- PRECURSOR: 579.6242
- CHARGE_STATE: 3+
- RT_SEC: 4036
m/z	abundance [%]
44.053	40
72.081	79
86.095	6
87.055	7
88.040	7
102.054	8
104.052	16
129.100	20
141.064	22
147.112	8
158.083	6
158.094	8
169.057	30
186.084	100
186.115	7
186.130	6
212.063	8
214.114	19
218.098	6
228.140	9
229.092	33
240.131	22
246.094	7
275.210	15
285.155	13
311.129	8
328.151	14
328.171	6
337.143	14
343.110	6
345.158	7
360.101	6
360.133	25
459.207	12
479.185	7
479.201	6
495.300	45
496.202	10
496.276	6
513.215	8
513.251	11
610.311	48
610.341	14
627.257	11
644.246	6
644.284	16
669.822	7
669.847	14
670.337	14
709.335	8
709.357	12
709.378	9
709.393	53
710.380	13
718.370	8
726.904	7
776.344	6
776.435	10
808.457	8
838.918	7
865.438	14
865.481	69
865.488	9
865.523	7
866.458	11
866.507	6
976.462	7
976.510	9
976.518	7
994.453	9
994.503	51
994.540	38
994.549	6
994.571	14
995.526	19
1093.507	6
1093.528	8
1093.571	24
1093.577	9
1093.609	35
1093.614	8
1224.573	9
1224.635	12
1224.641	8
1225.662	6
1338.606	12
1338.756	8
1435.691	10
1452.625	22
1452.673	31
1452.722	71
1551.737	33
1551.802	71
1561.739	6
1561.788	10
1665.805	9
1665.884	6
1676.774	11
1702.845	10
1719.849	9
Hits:
1. ANVNNMVEGVVDGYKK (secure)
Formula: C74H121N21O25S
Error: -3.2 ppm
Matched intensity: 56%
Cleavages seen: 14 of 15
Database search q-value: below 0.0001
Protein: Large ribosomal subunit protein uL6 (rplF, A5VLJ0)
Residues: 70-85
Species: Limosilactobacillus reuteri
Measured neutral mass: 1735.851 Da
Order taken from the database: G13-Y14
Peak labels: 72.08 = imm V | 87.06 = imm N | 88.04 = imm D | 102.05 = imm E | 104.05 = imm M | 129.10 = y1-H2O | 147.11 = y1 | 158.09 = a2 | 169.06 = b2-NH3 | 186.08 = b2 | 218.10 = internal NM-CO | 229.09 = internal NN | 246.09 = internal NM | 275.21 = y2 | 285.16 = b3 | 345.16 = internal NMV | 360.13 = internal NNM | 459.21 = internal VNNM | 495.30 = y4 | 496.20 = b5-NH3 | 513.25 = b5 | 610.31 = y5 | 627.26 = b6-NH3 | 644.28 = b6 | 669.85 = y12^2 | 709.39 = y6 | 718.37 = y13-NH3^2 | 808.46 = y7 | 865.48 = y8 | 976.51 = y9-H2O | 994.50 = y9 | 1093.58 = y10 | 1224.57 = b12-H2O | 1224.64 = y11 | 1435.69 = y13-NH3 | 1452.72 = y13 | 1551.80 = y14 | 1665.81 = y15

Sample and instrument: The digest was prepared with trypsin. Instrument used: TripleTOF 5600.